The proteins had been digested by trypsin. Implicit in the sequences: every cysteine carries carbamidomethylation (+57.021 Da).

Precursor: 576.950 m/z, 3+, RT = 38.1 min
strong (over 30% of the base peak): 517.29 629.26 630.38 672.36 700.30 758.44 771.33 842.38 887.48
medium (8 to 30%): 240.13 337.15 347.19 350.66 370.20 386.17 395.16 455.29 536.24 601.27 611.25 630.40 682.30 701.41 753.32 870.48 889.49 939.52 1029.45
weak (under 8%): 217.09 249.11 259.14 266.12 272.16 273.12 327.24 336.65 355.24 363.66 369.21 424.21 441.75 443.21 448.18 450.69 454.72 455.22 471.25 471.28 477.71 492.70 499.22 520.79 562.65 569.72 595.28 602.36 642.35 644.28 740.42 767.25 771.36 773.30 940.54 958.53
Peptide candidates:
* AGHESFAAAEGAIGIAEK, 99%
Chemical formula: C75H117N21O26
Theoretical neutral mass: 1727.8479 Da
Matched intensity: 63%
Cleavages seen: 11 of 17
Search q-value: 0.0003
Precursor neutral mass: 1727.828 Da
Peptide ends: one end was not made by the enzyme
Stretches of unproven order: A1-H3, S5-F6, G14-I15, A16-K18
Assigned peaks: y(3) at 347.19; y(5) at 517.29; y(6) at 630.38; y(7) at 701.41; y(8) at 758.44; y(9) at 887.48; y(10) at 958.53; b(3) at 266.12; b(4) at 395.16; b(6) at 629.26; b(7) at 700.30; b(7)^2 at 350.66; b(8) at 771.33; b(8)^2 at 386.17; b(9) at 842.38; y(8)-18 at 740.42; y(10)-17^2 at 471.25; b(6)-18 at 611.25; b(7)-18 at 682.30; b(8)-18 at 753.32; a(6) at 601.27